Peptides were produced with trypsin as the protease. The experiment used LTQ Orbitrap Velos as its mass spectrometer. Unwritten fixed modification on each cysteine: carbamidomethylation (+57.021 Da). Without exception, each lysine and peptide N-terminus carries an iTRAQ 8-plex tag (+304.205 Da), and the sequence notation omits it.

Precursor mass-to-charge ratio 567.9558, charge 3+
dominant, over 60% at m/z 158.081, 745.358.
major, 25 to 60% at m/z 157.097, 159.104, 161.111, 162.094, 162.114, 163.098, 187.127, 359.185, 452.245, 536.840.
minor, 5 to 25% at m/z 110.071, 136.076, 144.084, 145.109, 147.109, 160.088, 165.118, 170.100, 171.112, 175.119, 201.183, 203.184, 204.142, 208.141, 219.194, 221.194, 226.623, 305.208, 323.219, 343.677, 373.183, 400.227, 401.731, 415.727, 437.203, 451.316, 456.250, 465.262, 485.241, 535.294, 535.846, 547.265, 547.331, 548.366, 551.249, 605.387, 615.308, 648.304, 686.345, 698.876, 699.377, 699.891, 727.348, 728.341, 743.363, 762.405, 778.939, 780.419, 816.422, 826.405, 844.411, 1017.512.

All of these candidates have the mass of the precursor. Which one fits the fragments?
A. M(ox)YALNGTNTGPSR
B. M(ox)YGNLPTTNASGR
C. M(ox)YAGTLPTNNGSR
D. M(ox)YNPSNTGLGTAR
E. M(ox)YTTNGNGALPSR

Select C (M(ox)YAGTLPTNNGSR). Ion matches (b and y): 4 for A, 4 for B, 11 for C, 4 for D and 3 for E.

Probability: 99%
Peak assignments: 175.119 [y1+]; 160.088 [y3++]; 547.265 [y5+]; 648.304 [y6+]; 745.358 [y7+]; 373.183 [y7++]; 452.245 [b1+]; 615.308 [b2+]; 686.345 [b3+]; 743.363 [b4+]; 844.411 [b5+]; 727.348 [y7-H2O+]; 728.341 [y7-NH3+]; 780.419 [b5-CH4SO+]; 826.405 [b5-H2O+]; 816.422 [a5+]; 136.076 [imm(Y)]